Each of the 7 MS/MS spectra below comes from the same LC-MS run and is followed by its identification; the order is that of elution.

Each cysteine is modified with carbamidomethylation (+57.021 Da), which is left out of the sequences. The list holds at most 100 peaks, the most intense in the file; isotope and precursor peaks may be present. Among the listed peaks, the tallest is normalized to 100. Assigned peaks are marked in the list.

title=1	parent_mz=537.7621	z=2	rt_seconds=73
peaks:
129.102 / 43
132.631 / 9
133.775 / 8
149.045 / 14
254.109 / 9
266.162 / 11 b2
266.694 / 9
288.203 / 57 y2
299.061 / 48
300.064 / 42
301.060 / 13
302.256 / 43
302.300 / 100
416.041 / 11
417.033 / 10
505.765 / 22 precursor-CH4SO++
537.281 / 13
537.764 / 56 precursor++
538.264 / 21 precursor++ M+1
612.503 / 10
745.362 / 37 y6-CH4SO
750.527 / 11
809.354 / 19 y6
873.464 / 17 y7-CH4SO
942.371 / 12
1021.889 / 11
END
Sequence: HKVCM[Oxidation]DLR
Probability correct: 90%
Calculated monoisotopic mass: 1073.5110 Da
Precursor error: -1.3 ppm
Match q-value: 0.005
Taxon: Homo sapiens
Precursor neutral mass: 1073.510 Da

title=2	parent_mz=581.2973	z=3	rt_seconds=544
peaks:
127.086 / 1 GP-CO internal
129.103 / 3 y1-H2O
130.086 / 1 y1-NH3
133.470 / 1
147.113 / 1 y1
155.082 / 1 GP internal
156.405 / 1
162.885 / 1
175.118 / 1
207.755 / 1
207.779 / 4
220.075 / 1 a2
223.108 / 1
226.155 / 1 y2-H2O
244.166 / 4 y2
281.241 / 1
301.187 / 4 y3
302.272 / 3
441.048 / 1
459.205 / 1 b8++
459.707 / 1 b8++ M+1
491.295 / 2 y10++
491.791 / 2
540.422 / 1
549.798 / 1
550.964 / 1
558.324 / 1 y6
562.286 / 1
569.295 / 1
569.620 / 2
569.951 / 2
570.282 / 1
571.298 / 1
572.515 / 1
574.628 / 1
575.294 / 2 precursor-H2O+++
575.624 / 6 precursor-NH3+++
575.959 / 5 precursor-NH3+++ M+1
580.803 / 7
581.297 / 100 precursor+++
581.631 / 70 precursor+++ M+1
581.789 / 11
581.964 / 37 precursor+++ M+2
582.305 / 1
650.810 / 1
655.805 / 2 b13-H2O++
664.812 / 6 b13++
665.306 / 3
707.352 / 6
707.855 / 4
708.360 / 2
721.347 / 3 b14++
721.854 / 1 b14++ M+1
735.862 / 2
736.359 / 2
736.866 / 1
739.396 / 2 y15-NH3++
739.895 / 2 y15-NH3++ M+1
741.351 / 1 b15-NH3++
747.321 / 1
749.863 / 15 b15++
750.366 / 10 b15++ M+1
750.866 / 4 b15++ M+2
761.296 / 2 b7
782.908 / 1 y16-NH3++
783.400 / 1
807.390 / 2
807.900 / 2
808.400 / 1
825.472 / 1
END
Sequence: CSGQRGDRGPIGSIGPK
Probability correct: 90%
Calculated monoisotopic mass: 1740.8690 Da
Precursor error: +0.6 ppm
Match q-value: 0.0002
Taxon: Homo sapiens
Precursor neutral mass: 1740.870 Da

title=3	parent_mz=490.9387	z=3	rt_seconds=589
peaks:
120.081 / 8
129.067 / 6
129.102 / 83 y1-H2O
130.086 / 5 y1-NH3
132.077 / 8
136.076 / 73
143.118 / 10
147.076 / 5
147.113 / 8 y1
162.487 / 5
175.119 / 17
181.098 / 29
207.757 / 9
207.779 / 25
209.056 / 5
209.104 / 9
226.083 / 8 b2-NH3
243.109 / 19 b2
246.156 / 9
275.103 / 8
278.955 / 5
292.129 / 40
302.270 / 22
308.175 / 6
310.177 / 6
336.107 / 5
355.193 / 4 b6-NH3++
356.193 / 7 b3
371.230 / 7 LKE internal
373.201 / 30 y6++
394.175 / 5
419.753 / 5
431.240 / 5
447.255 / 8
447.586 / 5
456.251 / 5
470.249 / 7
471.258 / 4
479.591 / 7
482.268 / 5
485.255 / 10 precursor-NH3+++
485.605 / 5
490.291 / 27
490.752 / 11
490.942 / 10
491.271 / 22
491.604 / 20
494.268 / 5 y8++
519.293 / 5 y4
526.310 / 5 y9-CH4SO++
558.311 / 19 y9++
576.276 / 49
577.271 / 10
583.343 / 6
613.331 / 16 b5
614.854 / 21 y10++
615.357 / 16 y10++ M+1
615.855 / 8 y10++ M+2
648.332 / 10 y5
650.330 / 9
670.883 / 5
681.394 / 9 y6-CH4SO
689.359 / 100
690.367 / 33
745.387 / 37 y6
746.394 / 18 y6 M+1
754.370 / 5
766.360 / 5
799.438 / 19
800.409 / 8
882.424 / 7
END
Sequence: NQLKELPEKM[Oxidation]PK
Probability correct: 99%
Calculated monoisotopic mass: 1469.7912 Da
Precursor error: +2.1 ppm
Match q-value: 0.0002
Taxon: Homo sapiens
Precursor neutral mass: 1469.794 Da

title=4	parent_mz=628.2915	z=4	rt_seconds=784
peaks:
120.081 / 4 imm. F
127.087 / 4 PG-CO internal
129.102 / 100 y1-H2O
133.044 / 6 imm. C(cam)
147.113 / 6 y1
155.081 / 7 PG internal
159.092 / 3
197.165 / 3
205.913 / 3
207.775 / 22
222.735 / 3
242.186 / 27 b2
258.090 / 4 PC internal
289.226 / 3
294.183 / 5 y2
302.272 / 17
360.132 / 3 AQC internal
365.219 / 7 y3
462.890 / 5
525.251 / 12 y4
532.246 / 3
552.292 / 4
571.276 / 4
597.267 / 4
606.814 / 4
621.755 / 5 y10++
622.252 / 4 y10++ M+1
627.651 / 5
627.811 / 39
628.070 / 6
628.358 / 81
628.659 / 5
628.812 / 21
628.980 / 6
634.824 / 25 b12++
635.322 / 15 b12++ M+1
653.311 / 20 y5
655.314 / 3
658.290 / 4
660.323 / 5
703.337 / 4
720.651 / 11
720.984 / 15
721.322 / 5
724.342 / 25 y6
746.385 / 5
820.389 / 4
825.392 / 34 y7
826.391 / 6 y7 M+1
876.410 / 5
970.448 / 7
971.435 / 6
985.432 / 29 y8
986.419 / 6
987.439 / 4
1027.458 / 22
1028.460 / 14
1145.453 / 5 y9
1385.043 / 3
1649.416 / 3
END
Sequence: LKPGKQCSPSQGPCCTAQCAFK
Probability correct: 99%
Calculated monoisotopic mass: 2509.1334 Da
Precursor error: +1.4 ppm
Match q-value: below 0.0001
Taxon: Homo sapiens
Precursor neutral mass: 2509.137 Da

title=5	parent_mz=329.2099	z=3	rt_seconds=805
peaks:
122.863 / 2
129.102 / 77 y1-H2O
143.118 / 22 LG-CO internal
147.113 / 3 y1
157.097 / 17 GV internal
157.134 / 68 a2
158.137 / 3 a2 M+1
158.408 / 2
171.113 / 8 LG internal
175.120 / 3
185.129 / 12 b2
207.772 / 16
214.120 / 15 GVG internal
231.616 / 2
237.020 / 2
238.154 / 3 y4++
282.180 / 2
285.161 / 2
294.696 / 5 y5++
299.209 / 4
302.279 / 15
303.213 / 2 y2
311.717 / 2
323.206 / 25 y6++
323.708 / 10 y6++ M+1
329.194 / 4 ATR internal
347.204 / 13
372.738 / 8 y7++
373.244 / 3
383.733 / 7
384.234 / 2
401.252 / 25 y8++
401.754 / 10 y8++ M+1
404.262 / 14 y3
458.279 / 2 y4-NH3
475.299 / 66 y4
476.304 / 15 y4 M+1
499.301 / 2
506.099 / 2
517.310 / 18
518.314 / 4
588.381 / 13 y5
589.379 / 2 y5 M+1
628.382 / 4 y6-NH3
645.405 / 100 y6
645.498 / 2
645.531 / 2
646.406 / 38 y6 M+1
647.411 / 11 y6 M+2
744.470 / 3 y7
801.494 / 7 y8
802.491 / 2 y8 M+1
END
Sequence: ALGVGLATRK
Probability correct: 99%
Calculated monoisotopic mass: 984.6080 Da
Precursor error: -0.1 ppm
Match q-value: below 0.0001
Taxon: Homo sapiens
Precursor neutral mass: 984.608 Da

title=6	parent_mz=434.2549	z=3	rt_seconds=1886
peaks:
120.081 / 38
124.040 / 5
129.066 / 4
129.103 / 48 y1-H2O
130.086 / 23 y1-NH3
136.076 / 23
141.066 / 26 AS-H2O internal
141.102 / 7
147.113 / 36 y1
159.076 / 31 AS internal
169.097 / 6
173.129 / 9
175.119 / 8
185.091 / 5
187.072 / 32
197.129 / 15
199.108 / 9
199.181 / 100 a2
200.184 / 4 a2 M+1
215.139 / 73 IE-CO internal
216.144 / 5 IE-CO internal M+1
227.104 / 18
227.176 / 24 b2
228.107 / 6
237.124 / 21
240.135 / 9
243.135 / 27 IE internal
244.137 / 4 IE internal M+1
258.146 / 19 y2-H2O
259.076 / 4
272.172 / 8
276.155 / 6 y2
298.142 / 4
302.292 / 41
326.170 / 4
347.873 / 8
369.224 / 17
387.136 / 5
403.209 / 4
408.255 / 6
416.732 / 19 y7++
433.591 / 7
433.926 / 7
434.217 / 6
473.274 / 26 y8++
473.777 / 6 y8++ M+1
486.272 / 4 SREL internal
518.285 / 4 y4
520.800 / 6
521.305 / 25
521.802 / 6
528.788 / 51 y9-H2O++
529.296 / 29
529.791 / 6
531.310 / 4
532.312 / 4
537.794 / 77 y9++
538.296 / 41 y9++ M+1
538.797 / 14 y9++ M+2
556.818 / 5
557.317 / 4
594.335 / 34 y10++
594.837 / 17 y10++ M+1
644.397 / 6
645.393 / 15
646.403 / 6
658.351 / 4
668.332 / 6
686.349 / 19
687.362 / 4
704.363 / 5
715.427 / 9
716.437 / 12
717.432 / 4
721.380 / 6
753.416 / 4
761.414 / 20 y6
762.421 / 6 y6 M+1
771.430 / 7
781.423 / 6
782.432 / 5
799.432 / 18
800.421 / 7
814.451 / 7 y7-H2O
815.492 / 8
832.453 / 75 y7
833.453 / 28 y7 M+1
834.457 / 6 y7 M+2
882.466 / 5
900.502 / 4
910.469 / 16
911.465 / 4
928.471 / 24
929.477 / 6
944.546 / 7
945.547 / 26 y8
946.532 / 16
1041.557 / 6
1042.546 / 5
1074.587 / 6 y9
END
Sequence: LIEIASRELEK
Probability correct: 99%
Calculated monoisotopic mass: 1299.7398 Da
Precursor error: +2.3 ppm
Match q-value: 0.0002
Taxon: Homo sapiens
Precursor neutral mass: 1299.743 Da

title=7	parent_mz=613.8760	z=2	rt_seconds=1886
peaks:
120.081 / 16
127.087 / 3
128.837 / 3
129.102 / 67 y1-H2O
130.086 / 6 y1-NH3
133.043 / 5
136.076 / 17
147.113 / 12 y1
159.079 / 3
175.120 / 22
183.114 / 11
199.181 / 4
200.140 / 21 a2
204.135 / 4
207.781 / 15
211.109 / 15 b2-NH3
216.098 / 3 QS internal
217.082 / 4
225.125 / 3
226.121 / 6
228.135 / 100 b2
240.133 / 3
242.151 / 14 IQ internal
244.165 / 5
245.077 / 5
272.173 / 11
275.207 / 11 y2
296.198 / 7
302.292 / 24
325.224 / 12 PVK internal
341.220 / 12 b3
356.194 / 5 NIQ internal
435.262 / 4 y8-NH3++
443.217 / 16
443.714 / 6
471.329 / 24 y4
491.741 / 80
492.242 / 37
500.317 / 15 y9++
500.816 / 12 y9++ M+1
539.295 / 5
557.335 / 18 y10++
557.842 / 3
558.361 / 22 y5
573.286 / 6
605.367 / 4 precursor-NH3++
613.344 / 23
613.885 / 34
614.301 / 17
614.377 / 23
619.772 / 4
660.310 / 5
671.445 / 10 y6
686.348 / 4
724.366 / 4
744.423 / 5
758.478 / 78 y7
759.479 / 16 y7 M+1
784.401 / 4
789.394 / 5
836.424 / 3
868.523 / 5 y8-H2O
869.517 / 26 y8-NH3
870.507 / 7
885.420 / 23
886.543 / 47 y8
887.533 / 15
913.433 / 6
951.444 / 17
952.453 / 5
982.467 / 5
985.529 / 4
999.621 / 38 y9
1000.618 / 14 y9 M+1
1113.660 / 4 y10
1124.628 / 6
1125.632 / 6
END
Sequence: LNIQSLSPVKK
Probability correct: 99%
Calculated monoisotopic mass: 1225.7394 Da
Precursor error: -1.6 ppm
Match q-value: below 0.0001
Taxon: Homo sapiens
Precursor neutral mass: 1225.737 Da

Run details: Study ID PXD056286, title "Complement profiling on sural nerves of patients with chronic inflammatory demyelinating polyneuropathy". The sample derives from Homo sapiens. Conditions of this sample: material: sural nerve. Peptides were produced with trypsin as the protease. Acquired on Q Exactive HF with HCD.